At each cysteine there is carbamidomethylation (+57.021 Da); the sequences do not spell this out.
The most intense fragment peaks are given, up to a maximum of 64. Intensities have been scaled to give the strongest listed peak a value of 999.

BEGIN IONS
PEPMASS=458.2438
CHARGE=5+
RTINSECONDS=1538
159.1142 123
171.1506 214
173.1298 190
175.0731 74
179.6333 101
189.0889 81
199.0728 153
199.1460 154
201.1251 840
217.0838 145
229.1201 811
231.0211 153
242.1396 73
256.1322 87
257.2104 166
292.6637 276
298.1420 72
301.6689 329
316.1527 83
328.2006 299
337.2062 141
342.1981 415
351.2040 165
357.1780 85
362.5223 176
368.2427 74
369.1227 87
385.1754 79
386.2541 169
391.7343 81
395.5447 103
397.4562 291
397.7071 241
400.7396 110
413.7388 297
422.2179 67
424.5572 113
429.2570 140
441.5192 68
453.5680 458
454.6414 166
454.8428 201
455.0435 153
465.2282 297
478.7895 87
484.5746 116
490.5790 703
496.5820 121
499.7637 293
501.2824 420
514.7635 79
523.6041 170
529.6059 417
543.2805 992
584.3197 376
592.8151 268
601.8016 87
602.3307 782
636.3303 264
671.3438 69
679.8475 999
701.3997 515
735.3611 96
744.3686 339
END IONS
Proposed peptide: RKTDTVVESSVSGDHSGTLRR 99%
Modified residues: none
Chemical formula: C92H159N33O35
Source protein: Rho guanine nucleotide exchange factor 38 (ARHGEF38, Q9NXL2)
Protein's organism: Homo sapiens
Neutral mass: 2286.183 Da
Fragment matches: 171.15 -> int VV-CO, 173.13 -> int TV-CO, 175.07 -> int SS, 189.09 -> int TD-CO, 199.07 -> int TD-H2O, 199.15 -> int VV, 201.13 -> int TV, 217.08 -> int TD, 229.12 -> int VE, 242.14 -> b4-H2O^2, 257.21 -> a2, 292.66 -> b5-H2O^2, 298.14 -> int DTV-H2O, 301.67 -> b5^2, 316.15 -> int DTV, 342.20 -> b6-H2O^2, 351.20 -> b6^2, 362.52 -> y10^3, 368.24 -> b3-H2O, 386.25 -> b3, 391.73 -> b7-H2O^2, 395.54 -> y11^3, 400.74 -> b7^2, 413.74 -> y7^2, 424.56 -> y12^3, 453.57 -> y13^3, 454.64 -> precursor-H2O^5, 454.84 -> precursor-NH3^5, 455.04 -> precursor-NH3^5 iso1, 496.58 -> y14^3, 499.76 -> y9^2, 501.28 -> b4, 529.61 -> y15^3, 543.28 -> y10^2, 584.32 -> b5-H2O, 592.82 -> y11^2, 602.33 -> b5, 636.33 -> y12^2, 679.85 -> y13^2, 701.40 -> b6, 735.36 -> y14-H2O^2, 744.37 -> y14^2

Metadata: Organism: Homo sapiens. For digestion, trypsin was used. Peptides were fragmented with HCD.